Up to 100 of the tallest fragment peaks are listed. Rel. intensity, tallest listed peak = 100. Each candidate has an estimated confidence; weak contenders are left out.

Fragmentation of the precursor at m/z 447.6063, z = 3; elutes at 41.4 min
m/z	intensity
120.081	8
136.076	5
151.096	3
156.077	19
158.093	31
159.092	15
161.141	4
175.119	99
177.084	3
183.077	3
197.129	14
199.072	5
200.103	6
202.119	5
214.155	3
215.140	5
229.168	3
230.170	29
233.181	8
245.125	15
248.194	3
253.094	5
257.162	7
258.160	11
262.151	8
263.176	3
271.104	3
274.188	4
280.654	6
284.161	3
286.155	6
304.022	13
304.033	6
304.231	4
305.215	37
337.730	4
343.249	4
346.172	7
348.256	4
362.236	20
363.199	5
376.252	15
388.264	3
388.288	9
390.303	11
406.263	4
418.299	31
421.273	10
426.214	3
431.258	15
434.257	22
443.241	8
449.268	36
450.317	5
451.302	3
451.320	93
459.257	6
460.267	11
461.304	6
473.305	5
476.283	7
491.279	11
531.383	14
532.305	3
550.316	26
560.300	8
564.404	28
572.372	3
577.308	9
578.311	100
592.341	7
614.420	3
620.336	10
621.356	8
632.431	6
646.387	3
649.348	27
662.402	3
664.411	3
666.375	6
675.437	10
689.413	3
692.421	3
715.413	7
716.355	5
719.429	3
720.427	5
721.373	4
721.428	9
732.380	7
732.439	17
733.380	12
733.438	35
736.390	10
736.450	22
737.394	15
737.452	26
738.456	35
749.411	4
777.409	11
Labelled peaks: [(451.320, "y1 +K[TMTpro]"), (564.404, "y2 +L"), (362.236, "b1 +[TMTpro]-G"), (449.268, "b2 +S"), (578.311, "b3 +E"), (649.348, "b4 +A"), (777.409, "b5 +Q"), (675.437, "y3-NH3"), (431.258, "b2-H2O"), (560.300, "b3-H2O"), (421.273, "a2"), (550.316, "a3"), (621.356, "a4"), (749.411, "a5"), (305.215, "whole tag")]
ID: [TMTpro]-GSEAQLK[TMTpro], probability 0.95
Mods: a TMTpro tag on the N-terminus and a TMTpro tag on K7
Formula: C46[13C]14H103N11[15N]4O18
Precursor error: +1.1 ppm
Matched intensity: 34%
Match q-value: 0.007

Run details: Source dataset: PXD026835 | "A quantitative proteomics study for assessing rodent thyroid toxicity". The biological material was derived from Rattus norvegicus. Sample conditions: strain: Wistar (RjHan:WI), male; material: liver; fraction: 1. Protease for the digest: trypsin. The mass spectrometer used was Q Exactive HF, with HCD as the fragmentation method.